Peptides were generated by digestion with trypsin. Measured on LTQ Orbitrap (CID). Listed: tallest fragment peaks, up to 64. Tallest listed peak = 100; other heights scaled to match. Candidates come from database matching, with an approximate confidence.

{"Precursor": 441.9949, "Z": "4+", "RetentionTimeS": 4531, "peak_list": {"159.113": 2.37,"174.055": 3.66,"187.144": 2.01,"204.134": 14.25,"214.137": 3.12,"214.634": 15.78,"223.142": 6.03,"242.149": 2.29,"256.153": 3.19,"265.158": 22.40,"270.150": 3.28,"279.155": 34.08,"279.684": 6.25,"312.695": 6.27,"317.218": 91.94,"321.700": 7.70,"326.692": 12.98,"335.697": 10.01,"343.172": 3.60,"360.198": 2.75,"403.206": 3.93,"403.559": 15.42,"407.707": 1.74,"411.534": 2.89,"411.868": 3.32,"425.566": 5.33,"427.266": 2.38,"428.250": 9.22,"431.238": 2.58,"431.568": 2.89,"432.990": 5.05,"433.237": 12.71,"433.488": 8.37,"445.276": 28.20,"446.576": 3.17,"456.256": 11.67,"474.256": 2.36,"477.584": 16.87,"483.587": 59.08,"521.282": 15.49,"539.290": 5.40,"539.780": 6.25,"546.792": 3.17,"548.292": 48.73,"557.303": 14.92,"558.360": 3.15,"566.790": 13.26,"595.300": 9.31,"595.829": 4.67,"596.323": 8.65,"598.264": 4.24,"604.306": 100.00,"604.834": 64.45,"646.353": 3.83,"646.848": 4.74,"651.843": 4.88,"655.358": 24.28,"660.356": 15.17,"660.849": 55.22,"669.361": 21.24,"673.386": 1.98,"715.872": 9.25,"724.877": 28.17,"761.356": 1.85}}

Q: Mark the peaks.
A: y3++ = 159.113 | y2+ = 204.134 | y4++ = 223.142 | internal LQ = 242.149 | b5-H2O++ = 270.150 | b5++ = 279.155 | y5++ = 279.684 | y3+ = 317.218 | b6-H2O++ = 326.692 | b6++ = 335.697 | b3+ = 343.172 | b11+++ = 403.206 | y11+++ = 403.559 | y4-H2O+ = 427.266 | y4-NH3+ = 428.250 | y4+ = 445.276 | b4+ = 456.256 | b13+++ = 483.587 | b14+++ = 521.282 | b5-H2O+ = 539.290 | y10-NH3++ = 539.780 | b10++ = 546.792 | y10++ = 548.292 | b5+ = 557.303 | y5+ = 558.360 | b11-H2O++ = 595.300 | y11-H2O++ = 595.829 | y11-NH3++ = 596.323 | b11++ = 604.306 | y11++ = 604.834 | y12-H2O++ = 646.353 | y12-NH3++ = 646.848 | b12-H2O++ = 651.843 | y12++ = 655.358 | b12++ = 660.849 | y6+ = 673.386 | b13-H2O++ = 715.872 | b13++ = 724.877

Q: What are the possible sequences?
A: GREITIVHDADLQIGK
P(correct): 0.99

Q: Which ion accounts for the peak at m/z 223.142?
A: m/z 223.142 = y4++; the last 4 residues (QIGK), charge 2+.